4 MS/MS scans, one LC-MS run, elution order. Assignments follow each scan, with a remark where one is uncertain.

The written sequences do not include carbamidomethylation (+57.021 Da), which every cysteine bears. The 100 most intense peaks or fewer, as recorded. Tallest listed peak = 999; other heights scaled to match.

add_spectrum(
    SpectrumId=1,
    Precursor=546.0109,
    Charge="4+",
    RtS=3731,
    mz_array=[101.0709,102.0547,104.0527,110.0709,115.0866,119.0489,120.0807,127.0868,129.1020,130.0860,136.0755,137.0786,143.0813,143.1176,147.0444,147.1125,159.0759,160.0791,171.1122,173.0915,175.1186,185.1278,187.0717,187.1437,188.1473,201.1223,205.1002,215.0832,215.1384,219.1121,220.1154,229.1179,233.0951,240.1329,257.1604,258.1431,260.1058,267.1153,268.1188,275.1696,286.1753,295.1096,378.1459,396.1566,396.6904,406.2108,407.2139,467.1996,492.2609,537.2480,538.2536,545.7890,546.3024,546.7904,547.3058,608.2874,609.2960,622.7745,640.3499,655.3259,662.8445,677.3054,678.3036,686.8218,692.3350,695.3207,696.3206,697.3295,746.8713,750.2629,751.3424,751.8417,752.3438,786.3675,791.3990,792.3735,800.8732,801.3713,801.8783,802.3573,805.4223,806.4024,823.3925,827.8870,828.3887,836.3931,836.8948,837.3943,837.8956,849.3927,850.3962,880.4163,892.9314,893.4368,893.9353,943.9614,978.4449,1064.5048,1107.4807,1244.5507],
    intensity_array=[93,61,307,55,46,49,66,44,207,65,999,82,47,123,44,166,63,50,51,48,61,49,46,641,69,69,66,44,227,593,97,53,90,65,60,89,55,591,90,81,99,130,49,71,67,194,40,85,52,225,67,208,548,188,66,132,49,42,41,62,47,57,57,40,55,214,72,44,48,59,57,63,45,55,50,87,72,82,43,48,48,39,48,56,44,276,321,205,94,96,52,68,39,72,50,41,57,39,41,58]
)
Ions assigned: imm Y (136.0755), int(TI-CO) (187.1437), a2 (267.1153), y15^2 13C (836.8948), imm M (104.0527), y15^2 (836.3931), int(TI) (215.1384), y4 (537.2480), y6 (695.3207), y1-H2O (129.1020), y15^2 13C2 (837.3943), y3 (406.2108), y1 (147.1125), y5 (608.2874), b2 (295.1096), int(AV-CO) (143.1176), int(TIA) (286.1753), y8 (849.3927), y15^2 13C3 (837.8956), imm Q (101.0709), a2 13C (268.1188), int(MT) (233.0951), y2-NH3 (258.1431), y7 (792.3735), y14^2 13C (801.3713), imm Y 13C (137.0786), y2 (275.1696), y16^2 13C (893.4368), y14^2 (800.8732), y6 13C (696.3206), b3 (396.1566), int(TI-CO) 13C (188.1473), int(VE-CO) (201.1223), y4 13C (538.2536), y7^2 (396.6904), int(MT-CO) (205.1002), y1-NH3 (130.0860), y13^2 13C (751.8417), int(SA) (159.0759), imm E (102.0547), y2-H2O (257.1604), y11 (1244.5507), y6-H2O (677.3054), y13^2 (751.3424), y9 (978.4449), y6-H2O 13C (678.3036), y15-NH3^2 (827.8870), imm H (110.0709), int(MQ) (260.1058), int(VE) (229.1179), y8 13C (850.3962), int(AV) (171.1122), y16^2 13C2 (893.9353), int(IA) (185.1278), y5 13C (609.2960), b3-H2O (378.1459), int(EG) (187.0717), y13^2 13C2 (752.3438), y15-NH3^2 13C (828.3887), y6 13C2 (697.3295), int(MT-H2O) (215.0832), y14^2 13C2 (801.8783), y11^2 (622.7745), y10 (1107.4807), y12^2 (686.8218), y3 13C (407.2139), y16^2 (892.9314)
Best match: YMTIAVEKHEEGPSAMMQK as its M+1 isotope, probability 0.99
Modified residues: none
Elemental formula: C93H150N24O30S3
Backbone bonds with an ion: 17 of 18

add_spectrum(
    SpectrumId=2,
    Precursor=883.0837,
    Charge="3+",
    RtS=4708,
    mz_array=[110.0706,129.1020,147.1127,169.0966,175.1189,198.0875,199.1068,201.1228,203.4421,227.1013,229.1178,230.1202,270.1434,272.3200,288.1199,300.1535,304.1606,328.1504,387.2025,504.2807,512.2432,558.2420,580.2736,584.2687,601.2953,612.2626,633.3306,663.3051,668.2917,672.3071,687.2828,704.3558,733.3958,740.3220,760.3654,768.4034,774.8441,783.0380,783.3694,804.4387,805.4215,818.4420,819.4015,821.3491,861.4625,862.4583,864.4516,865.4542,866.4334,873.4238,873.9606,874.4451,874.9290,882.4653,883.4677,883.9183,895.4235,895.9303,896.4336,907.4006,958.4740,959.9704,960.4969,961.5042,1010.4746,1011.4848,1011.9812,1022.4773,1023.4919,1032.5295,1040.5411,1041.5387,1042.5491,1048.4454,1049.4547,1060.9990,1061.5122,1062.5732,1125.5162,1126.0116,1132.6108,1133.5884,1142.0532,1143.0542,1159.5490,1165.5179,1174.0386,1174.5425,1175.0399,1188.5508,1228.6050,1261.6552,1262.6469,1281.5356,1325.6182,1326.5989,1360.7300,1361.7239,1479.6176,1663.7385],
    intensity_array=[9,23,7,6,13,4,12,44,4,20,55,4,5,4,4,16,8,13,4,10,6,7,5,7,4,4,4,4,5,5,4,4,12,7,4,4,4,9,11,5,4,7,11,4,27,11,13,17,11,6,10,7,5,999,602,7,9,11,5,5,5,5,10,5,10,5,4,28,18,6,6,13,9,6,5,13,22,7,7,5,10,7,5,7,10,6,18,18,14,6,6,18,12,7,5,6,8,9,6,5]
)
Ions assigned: b2 (229.1178), a2 (201.1228), y10 (1022.4773), y1-H2O (129.1020), y22^2 13C (1174.5425), y22^2 (1174.0386), b3 (300.1535), y22^2 13C2 (1175.0399), y20^2 (1060.9990), int(PET) (328.1504), y22^3 13C (783.3694), y17^2 13C (895.9303), y19^2 (1010.4746), y11 (1159.5490), y17^2 (895.4235), y22^3 (783.0380), imm H (110.0706), int(PETTE) (558.2420), y21^2 (1125.5162), y1 (147.1127), y22-NH3^2 (1165.5179), y17^2 13C2 (896.4336), y22-CH4SO^2 (1142.0532), y6 (668.2917), y11^2 (580.2736), y18^2 (959.9704), y21^2 13C (1126.0116), y9-H2O (907.4006), int(TEG) (288.1199), b2 13C (230.1202)
Best match: DIAPETTEGQQGFIHPTGVTGSM(+15.99)EK as its M+1 isotope, probability 0.45; or DLAPETTEGQQGFIHPTGVTGSM(+15.99)EK as its M+1 isotope, probability 0.45
Mass alone cannot separate the I and L versions.

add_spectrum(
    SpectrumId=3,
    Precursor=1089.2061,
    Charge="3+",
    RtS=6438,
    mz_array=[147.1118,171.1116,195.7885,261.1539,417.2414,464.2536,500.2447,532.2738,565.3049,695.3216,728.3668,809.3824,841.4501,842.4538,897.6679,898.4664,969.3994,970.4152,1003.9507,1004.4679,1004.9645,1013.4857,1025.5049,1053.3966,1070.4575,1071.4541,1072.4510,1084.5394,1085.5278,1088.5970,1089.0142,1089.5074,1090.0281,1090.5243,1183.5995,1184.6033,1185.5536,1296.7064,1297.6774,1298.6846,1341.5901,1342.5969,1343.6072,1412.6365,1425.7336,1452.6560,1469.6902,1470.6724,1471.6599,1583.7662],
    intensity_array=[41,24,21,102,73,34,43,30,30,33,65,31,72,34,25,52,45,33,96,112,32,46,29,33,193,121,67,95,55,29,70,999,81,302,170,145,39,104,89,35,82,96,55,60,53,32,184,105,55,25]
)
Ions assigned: y9 (1070.4575), y14 (1469.6902), b11 (1183.5995), b11 13C (1184.6033), y9 13C (1071.4541), b12 (1296.7064), y2 (261.1539), y12 13C (1342.5969), b10 (1084.5394), y12 (1341.5901), y4 (417.2414), b7 (841.4501), y9 13C2 (1072.4510), b6 (728.3668), y13 (1412.6365), y12 13C2 (1343.6072), b8 (898.4664), b9 (1013.4857), y8 (969.3994), y1 (147.1118), b7 13C (842.4538), b4 (464.2536), y6 (695.3216), y14-NH3 (1452.6560), y7 (809.3824), b5 (565.3049), y5 (532.2738), int(IG) (171.1116)
Best match: VNHLTYIGDAVIGAGSNIGAGTITCNYDGVNK as its M+1 isotope, probability 0.95
Modified residues: only the fixed ones
Elemental formula: C140H222N40O48S
Backbone bonds with an ion: 20 of 31

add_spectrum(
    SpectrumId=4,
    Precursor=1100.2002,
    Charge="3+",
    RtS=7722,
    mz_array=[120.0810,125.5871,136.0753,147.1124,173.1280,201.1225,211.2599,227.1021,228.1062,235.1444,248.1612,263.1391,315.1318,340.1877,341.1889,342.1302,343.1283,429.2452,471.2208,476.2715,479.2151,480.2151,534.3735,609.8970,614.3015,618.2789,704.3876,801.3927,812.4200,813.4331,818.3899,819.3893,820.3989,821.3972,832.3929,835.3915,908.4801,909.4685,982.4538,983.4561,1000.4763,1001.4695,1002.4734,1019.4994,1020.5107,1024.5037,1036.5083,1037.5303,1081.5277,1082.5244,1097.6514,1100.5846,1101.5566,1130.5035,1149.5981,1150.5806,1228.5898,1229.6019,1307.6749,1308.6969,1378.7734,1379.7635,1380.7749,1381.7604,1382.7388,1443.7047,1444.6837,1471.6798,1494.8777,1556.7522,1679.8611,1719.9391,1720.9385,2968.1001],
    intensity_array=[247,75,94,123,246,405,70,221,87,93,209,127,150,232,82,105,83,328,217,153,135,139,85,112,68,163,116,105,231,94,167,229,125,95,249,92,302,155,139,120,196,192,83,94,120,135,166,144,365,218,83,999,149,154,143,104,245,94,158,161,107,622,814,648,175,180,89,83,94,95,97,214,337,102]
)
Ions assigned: y8 (908.4801), imm F (120.0810), b8-H2O (819.3893), int(PPFE) (471.2208), y2 (248.1612), b9 (1000.4763), y12 (1307.6749), y4 (476.2715), y10 (1149.5981), b9-H2O (982.4538), b2 (263.1391), b8-H2O 13C (820.3989), y1 (147.1124), y9-NH3 13C (1020.5107), b9-H2O 13C (983.4561), y6 (704.3876), y16 (1679.8611), b8-H2O 13C2 (821.3972), y9-NH3 (1019.4994), imm Y (136.0753), a2 (235.1444)
Best match: YVIGTDSTYPPFEFVDASGTIQGFDIDITK as its M+2 isotope, probability 0.90
Modified residues: none
Elemental formula: C152H222N32O50
Backbone bonds with an ion: 10 of 29

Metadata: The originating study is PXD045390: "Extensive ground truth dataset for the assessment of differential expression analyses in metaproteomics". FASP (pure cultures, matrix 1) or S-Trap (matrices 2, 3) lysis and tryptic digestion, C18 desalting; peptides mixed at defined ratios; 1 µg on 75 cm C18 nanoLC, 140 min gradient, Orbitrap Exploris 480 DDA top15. The digest was prepared with trypsin. Fragmentation was carried out by HCD, with Orbitrap Exploris 480 as the instrument.